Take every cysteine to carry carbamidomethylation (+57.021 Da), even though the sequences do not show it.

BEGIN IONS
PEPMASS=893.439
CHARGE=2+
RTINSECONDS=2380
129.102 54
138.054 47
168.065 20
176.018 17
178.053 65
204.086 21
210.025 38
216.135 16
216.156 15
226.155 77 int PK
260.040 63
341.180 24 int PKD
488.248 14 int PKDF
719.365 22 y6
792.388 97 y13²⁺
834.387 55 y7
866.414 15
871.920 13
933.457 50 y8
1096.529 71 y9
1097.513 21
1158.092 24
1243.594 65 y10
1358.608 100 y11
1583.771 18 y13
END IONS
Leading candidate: TTPKDFYVDENTTVR (confident, 99%)
Mods: none
Molecular formula: C78H120N20O28
Matched intensity: 58%
Bonds covered: 7 of 14
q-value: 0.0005
Protein: Kallistatin (SERPINA4, P29622)
Location: 228-242
Taxon: Homo sapiens
Order taken from the database: P3-K4, E10-R15

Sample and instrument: Sampled organism(s): Homo sapiens. Sample details: material: depleted plasma; treatment: adalimumab; clinical group: axial spondyloarthritis, responder. The protease here was trypsin. Instrument of acquisition: Q Exactive HF.